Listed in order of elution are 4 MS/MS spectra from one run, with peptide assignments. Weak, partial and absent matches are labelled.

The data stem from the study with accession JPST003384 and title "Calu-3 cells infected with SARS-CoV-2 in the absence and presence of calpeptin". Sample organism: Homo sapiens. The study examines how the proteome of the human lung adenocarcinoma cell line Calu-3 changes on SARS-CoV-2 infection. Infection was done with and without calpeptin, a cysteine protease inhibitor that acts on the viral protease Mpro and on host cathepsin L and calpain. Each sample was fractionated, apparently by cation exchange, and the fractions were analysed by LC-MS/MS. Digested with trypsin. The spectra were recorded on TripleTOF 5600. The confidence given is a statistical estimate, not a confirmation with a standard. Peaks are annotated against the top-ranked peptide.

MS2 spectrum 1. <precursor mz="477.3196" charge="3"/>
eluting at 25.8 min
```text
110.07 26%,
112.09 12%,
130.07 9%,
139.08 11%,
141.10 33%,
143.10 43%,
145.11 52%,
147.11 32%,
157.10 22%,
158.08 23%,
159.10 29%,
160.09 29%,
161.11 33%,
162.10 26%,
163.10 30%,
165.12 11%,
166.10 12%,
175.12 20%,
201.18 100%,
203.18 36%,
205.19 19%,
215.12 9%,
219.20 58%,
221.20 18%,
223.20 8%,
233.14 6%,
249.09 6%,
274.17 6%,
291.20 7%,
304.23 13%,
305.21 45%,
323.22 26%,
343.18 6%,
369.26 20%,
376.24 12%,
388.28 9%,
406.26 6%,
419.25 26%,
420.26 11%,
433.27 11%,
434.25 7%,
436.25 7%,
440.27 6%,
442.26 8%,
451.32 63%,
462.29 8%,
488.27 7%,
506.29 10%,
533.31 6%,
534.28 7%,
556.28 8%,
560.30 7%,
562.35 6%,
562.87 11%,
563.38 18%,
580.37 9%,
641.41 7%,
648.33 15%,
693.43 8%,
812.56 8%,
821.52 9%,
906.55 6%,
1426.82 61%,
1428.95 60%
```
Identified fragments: no ion series assigned
Candidates, best first: unknown

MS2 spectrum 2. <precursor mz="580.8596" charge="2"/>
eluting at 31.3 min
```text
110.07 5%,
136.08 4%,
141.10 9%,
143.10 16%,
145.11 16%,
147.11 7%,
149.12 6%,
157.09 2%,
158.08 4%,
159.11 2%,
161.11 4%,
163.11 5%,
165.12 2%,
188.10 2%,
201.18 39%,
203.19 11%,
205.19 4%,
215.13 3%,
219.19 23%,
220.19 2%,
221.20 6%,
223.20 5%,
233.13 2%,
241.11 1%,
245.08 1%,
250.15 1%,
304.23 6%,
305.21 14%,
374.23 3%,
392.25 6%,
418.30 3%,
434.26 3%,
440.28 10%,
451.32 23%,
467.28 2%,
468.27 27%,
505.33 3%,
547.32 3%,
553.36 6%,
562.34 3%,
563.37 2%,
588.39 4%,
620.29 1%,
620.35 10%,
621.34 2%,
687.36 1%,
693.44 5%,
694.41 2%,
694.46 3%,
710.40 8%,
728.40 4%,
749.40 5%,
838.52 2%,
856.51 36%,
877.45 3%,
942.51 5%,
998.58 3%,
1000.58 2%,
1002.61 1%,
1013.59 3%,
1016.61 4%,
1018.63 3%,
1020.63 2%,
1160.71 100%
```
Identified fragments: no ion series assigned
Candidates, best first: unassigned

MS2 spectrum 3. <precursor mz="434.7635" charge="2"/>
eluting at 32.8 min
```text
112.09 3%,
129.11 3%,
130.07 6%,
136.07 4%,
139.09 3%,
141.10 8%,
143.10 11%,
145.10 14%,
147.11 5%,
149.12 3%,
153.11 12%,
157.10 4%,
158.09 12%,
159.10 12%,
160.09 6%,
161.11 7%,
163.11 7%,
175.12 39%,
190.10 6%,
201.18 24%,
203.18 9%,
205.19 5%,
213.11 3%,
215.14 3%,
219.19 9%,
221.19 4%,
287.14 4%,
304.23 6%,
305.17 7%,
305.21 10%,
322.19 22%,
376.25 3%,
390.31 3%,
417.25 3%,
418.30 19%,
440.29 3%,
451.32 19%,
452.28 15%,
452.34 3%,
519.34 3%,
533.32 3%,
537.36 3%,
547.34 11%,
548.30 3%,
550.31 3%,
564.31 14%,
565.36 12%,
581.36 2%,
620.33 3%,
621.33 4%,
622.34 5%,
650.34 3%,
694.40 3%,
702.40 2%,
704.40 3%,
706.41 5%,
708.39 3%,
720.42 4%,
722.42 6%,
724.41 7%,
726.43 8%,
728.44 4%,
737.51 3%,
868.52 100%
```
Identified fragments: no ion series assigned
Candidates, best first: unidentified

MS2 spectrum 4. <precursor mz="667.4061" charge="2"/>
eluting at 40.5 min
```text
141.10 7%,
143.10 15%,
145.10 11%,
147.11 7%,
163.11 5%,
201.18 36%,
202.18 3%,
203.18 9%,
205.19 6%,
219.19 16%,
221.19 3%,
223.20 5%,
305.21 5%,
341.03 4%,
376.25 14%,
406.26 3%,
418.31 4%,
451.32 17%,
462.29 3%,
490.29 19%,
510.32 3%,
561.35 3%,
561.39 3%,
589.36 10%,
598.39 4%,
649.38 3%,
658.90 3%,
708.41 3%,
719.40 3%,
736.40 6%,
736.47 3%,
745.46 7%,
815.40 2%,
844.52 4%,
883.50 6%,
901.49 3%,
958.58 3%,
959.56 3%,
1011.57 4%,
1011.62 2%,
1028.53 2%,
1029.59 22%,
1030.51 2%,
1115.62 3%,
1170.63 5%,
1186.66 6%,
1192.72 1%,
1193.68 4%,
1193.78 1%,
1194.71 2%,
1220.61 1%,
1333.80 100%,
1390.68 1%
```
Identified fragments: no ion series assigned
Candidates, best first: unknown